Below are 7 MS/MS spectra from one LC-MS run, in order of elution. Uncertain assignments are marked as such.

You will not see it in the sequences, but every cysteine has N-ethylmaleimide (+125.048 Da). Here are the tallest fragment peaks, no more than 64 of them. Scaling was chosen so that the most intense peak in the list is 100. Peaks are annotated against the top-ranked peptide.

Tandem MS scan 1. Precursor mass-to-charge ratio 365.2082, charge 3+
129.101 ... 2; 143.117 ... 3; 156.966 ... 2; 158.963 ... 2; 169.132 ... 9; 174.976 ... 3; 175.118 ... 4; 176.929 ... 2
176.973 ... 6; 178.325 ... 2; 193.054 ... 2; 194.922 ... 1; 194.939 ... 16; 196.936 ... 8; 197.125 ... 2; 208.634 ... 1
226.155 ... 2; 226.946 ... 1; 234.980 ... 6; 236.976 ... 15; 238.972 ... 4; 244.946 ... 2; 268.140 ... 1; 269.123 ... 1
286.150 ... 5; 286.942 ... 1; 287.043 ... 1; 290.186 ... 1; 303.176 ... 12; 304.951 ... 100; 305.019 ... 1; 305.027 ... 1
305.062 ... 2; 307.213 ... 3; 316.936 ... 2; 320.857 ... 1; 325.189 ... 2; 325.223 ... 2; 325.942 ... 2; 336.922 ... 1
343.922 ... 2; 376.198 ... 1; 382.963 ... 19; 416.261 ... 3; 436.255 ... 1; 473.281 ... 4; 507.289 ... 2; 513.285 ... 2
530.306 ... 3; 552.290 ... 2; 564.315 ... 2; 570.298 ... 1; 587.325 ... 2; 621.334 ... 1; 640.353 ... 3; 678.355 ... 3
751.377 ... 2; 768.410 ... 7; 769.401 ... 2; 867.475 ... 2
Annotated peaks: y2 (303.176) | y2-NH3 (286.150) | y1 (175.118) | y4 (473.281) | y3 (416.261) | b3-H2O (307.213) | b8 (678.355) | y5 (530.306) | y6 (587.325) | b6 (564.315) | b3 (325.223) | b5 (507.289) | b2 (226.155) | y8 (769.401) | b4 (436.255) | b7 (621.334) | y3²⁺ (208.634) | y6-NH3 (570.298)
Leading candidate: KPVQ(-nh3)AGGGLQR
Conf.: moderate

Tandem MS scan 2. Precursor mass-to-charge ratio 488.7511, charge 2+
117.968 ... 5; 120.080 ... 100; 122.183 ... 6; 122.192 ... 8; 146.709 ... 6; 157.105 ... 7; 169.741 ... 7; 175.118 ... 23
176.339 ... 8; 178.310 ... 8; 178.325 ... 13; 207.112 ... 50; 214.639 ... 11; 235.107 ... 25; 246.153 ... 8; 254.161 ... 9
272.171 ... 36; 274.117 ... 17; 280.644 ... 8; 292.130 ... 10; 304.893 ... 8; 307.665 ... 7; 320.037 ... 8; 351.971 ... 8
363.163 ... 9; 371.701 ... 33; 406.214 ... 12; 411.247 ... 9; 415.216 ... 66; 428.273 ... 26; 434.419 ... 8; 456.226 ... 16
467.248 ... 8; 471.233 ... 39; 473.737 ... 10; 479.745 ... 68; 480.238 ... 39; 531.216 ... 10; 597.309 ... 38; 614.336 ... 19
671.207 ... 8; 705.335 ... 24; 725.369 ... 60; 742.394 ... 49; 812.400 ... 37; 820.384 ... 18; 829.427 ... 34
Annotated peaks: immonium F (120.080) | precursor-H2O²⁺ (479.745) | y8²⁺ (415.216) | y7-NH3 (725.369) | a2 (207.112) | y7 (742.394) | precursor-NH3²⁺ (480.238) | y5-NH3 (597.309) | y8-NH3 (812.400) | y2 (272.171) | y8 (829.427) | y7²⁺ (371.701) | y3 (428.273) | b2 (235.107) | b7 (705.335) | y1 (175.118) | y5 (614.336) | b3-H2O (274.117) | y8-H2O²⁺ (406.214) | b3 (292.130) | b6-H2O (531.216) | b4 (363.163) | y3-NH3 (411.247) | y2-H2O (254.161)
Leading candidate: FSGAGERPR
Conf.: very strong
Formula: C41H65N15O13
Share of listed intensity explained: 78%
Backbone bonds with an ion: 7 of 8

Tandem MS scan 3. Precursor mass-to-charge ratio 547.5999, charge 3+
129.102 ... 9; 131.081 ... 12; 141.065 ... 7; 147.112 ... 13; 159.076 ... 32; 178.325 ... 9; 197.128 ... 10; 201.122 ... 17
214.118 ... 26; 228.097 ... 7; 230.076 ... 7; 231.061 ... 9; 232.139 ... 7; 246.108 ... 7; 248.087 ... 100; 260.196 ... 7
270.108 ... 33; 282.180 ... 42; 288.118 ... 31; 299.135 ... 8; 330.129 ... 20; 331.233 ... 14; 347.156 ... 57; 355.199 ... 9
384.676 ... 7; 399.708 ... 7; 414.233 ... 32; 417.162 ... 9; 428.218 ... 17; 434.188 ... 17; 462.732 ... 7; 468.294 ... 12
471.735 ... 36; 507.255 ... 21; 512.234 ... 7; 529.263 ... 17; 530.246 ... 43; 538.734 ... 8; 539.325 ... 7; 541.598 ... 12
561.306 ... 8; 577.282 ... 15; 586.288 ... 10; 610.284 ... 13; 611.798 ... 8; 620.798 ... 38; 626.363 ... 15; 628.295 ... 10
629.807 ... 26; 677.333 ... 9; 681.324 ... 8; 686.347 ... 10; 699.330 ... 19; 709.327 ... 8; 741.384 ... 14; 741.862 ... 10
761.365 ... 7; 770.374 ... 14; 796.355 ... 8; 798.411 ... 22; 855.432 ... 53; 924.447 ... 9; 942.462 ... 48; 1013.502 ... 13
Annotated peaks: y9 (855.432) | y10 (942.462) | y14²⁺ (620.798) | y10²⁺ (471.735) | b3-H2O (270.108) | b2 (159.076) | b3 (288.118) | y8 (798.411) | y11²⁺ (507.255) | b8 (699.330) | int IS (201.122) | y9²⁺ (428.218) | y6 (626.363) | y13²⁺ (577.282) | y7 (741.384) | y3 (331.233) | y17²⁺ (770.374) | y11 (1013.502) | y1 (147.112) | b7-H2O (610.284) | y4 (468.294) | a2 (131.081) | precursor-H2O³⁺ (541.598) | y16²⁺ (741.862) | b7 (628.295) | y1-H2O (129.102) | y10-H2O (924.447) | y15²⁺ (677.333) | int SGT(-h2o)A (299.135) | y14-H2O²⁺ (611.798) | b8-H2O (681.324) | y2 (260.196) | int SGT(-h2o) (228.097) | y10-H2O²⁺ (462.732) | b2-H2O (141.065) | int GGD (230.076) | y17-H2O²⁺ (761.365) | y8²⁺ (399.708) | y5 (539.325)
Leading candidate: TGEISGT(-h2o)ASGGDSAHALK
Conf.: weak
Lower-ranked matches: TGEIS(-h2o)GTASGGDSAHALK (very weak)
Positional isomers that this scan does not fully resolve.

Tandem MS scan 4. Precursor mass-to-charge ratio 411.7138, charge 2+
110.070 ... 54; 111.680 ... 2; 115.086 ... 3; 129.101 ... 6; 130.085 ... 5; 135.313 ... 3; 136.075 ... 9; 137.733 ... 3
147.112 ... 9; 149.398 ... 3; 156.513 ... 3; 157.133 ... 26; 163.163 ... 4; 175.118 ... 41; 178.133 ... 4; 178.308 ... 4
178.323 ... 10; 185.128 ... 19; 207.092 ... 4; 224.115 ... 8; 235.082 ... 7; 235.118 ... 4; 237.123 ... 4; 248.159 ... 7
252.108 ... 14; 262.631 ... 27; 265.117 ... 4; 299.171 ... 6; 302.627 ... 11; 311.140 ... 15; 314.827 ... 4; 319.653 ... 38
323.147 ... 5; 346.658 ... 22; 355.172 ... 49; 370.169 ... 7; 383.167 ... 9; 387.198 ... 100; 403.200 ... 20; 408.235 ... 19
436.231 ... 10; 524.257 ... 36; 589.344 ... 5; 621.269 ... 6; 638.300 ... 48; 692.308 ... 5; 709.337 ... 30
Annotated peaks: y3 (387.198) | immonium H (110.070) | y6²⁺ (355.172) | y5 (638.300) | y1 (175.118) | y5²⁺ (319.653) | y4 (524.257) | y6 (709.337) | y4²⁺ (262.631) | a2 (157.133) | y6-NH3²⁺ (346.658) | precursor-NH3²⁺ (403.200) | b2 (185.128) | a4 (408.235) | y5-NH3²⁺ (311.140) | int NH (252.108) | b4 (436.231) | int NH-CO (224.115) | y3-NH3 (370.169) | b3 (299.171) | y5-NH3 (621.269) | int ANH (323.147) | y6-NH3 (692.308) | int HP (235.118)
Leading candidate: LANHPDR
Conf.: very strong
Formula: C34H55N13O11
Share of listed intensity explained: 83%
Backbone bonds with an ion: 5 of 6

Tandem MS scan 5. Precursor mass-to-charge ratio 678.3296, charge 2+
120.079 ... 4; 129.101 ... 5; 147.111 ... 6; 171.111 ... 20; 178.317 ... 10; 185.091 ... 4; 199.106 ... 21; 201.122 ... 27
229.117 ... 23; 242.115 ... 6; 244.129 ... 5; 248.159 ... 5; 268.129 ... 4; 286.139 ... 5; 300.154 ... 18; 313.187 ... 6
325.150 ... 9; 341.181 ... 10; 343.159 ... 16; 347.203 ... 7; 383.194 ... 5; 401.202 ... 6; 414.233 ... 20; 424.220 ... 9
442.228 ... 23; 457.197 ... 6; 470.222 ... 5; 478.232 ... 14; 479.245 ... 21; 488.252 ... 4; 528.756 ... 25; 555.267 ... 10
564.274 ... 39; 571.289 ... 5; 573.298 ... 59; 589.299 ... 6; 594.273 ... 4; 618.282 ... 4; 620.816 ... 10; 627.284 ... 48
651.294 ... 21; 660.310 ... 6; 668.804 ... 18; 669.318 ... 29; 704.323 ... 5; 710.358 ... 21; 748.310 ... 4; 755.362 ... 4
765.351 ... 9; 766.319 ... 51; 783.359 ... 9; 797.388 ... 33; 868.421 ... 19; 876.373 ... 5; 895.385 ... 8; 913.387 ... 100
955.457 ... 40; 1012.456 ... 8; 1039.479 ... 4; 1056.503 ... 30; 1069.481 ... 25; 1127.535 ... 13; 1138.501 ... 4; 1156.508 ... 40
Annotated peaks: y5 (573.298) | y9 (955.457) | y11²⁺ (564.274) | y7 (797.388) | y10 (1056.503) | precursor-H2O²⁺ (669.318) | a2 (201.122) | y10²⁺ (528.756) | b2 (229.117) | y6 (710.358) | y8 (868.421) | b3 (300.154) | y9²⁺ (478.232) | y11 (1127.535) | y11-H2O²⁺ (555.267) | y12²⁺ (620.816) | b8-H2O (765.351) | b8 (783.359) | y3 (347.203) | b4 (401.202) | b5-H2O (470.222) | b4-H2O (383.194) | a8 (755.362) | y10-NH3 (1039.479)
Leading candidate: DLATSASHPETAR
Conf.: very strong
Formula: C55H90N18O22
Share of listed intensity explained: 44%
Backbone bonds with an ion: 9 of 12

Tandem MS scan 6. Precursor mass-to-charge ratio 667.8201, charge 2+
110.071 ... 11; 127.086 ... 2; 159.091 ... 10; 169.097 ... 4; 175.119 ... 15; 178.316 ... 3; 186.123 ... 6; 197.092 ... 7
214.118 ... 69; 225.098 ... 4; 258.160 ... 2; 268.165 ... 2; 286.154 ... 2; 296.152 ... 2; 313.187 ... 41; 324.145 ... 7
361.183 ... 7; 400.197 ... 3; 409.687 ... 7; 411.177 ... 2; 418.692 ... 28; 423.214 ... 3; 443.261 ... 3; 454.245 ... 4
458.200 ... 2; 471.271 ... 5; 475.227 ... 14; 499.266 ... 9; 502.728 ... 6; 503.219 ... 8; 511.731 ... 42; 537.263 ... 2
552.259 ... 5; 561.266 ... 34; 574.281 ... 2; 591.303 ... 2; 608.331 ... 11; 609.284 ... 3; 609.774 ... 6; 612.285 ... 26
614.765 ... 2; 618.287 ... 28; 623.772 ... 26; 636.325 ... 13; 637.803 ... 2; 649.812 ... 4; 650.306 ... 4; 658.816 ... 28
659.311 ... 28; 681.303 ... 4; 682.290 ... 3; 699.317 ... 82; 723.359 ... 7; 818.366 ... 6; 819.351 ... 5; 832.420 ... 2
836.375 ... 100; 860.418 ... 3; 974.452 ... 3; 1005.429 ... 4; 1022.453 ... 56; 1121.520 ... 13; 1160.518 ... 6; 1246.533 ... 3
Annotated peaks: y7 (836.375) | y6 (699.317) | b2 (214.118) | y8 (1022.453) | y8²⁺ (511.731) | b3 (313.187) | y9²⁺ (561.266) | y7²⁺ (418.692) | precursor-NH3²⁺ (659.311) | y10²⁺ (618.287) | precursor-H2O²⁺ (658.816) | y5 (612.285) | y1 (175.119) | y4 (475.227) | b5 (636.325) | y9 (1121.520) | a5 (608.331) | immonium H (110.071) | immonium W (159.091) | b4 (499.266) | y8-NH3²⁺ (503.219) | y7-H2O²⁺ (409.687) | b2-NH3 (197.092) | y3 (361.183) | int WH (324.145) | b6 (723.359) | b10 (1160.518) | a2 (186.123) | y8-H2O²⁺ (502.728) | y7-H2O (818.366) | y10-NH3²⁺ (609.774) | y9-H2O²⁺ (552.259) | a4 (471.271) | y7-NH3 (819.351) | y6-H2O (681.303) | y8-NH3 (1005.429) | int HS (225.098) | b7 (860.418) | y6-NH3 (682.290) | y10-H2O²⁺ (609.284) | int VWH (423.214) | int NVW (400.197) | b8 (974.452) | int WH-CO (296.152) | a7 (832.420) | int WHS (411.177) | y4-NH3 (458.200) | y2-H2O (286.154)
Leading candidate: VNVWHSHNGER
Conf.: very strong
Formula: C57H83N21O17
Share of listed intensity explained: 92%
Backbone bonds with an ion: 9 of 10

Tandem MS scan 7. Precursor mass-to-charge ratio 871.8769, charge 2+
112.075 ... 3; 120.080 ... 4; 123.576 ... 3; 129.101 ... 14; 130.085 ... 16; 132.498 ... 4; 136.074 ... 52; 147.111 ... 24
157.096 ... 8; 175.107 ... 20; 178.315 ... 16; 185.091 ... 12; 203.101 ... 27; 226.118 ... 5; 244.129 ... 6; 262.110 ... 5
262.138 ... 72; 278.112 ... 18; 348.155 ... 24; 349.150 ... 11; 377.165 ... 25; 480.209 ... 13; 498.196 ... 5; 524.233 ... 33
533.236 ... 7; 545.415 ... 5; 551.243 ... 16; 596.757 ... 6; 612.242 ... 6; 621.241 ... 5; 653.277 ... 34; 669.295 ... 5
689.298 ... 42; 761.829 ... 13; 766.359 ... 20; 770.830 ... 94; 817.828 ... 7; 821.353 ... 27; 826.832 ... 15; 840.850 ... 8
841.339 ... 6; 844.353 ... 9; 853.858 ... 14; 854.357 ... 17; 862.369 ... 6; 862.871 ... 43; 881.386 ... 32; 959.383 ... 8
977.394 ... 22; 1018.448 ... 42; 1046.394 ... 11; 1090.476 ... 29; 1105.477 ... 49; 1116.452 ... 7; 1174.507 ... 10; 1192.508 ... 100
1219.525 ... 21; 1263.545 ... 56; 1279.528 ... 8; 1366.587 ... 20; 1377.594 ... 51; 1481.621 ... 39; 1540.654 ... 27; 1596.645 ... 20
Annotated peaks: y10 (1192.508) | y13²⁺ (770.830) | y2 (262.138) | y11 (1263.545) | immonium Y (136.074) | y12 (1377.594) | y9 (1105.477) | precursor-H2O²⁺ (862.871) | y8 (1018.448) | y12²⁺ (689.298) | b13 (1481.621) | y5 (653.277) | y4 (524.233) | y7 (881.386) | b10 (1090.476) | y13 (1540.654) | y14²⁺ (821.353) | b2 (203.101) | y3 (377.165) | b3-H2O (348.155) | y1 (147.111) | b9 (977.394) | b11 (1219.525) | y6 (766.359) | a2 (175.107) | b14 (1596.645) | b12 (1366.587) | int YN (278.112) | y1-NH3 (130.085) | b5 (551.243) | y1-H2O (129.101) | y13-H2O²⁺ (761.829) | b4 (480.209) | b2-H2O (185.091) | int YNA (349.150) | y10-H2O (1174.507) | b8-H2O (844.353) | b9-H2O (959.383) | b5-H2O (533.236) | b8 (862.369) | y2-H2O (244.129) | y10²⁺ (596.757) | immonium F (120.080)
Leading candidate: TTYNASSHDIEFDDK
Conf.: very strong
Formula: C74H107N19O30
Share of listed intensity explained: 88%
Backbone bonds with an ion: 14 of 14

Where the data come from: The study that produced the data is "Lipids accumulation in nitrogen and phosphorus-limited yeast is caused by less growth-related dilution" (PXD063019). The study covers Yarrowia lipolytica and Rhodotorula toruloides. Recorded for this sample: strain: IFO0880; material: cells; method: label-free data-dependent acquisition, Orbitrap Fusion Lumos. The protein sample was treated with trypsin for digestion. How were the ions fragmented? By HCD.